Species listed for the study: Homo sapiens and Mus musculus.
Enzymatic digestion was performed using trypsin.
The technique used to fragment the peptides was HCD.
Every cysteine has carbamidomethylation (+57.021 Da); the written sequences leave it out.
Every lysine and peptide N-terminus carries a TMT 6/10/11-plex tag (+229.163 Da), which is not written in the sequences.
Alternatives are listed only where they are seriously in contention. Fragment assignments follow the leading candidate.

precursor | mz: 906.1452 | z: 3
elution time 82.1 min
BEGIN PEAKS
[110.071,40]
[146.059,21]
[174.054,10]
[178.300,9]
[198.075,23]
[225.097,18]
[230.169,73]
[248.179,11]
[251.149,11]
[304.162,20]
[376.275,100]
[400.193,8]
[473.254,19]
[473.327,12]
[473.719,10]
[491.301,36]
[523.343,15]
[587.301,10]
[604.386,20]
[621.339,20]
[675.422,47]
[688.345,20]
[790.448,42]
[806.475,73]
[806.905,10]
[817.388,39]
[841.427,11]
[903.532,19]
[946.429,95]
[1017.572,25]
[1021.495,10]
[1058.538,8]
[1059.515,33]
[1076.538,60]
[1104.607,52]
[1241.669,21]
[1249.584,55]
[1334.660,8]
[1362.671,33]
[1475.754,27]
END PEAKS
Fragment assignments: y1 (376.28), y2 (491.30), y3 (604.39), y4 (675.42), y5 (790.45), y6 (903.53), y7 (1017.57), y8 (1104.61), y9 (1241.67), y9^2 (621.34), b2 (473.25), b3 (587.30), b4 (688.35), b5 (817.39), b6 (946.43), b7 (1059.52), b8 (1249.58), b9 (1362.67), b10 (1475.75), b11^2 (806.91), b15^2 (1021.50), b12-H2O^2 (841.43), int(HS) (225.10), int(LH) (251.15), imm(H) (110.07), cleaved tag (230.17)
Interpretation: QDNTEELW(kyn)LLHSNIDAIDK (very likely)
Calculated monoisotopic mass: 2715.4121 Da; Precursor mass error: +0.6 ppm; Intensity explained: 76%; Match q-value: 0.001; Precursor neutral mass: 2715.414 Da; Residues whose order the peaks leave open: Q1-D2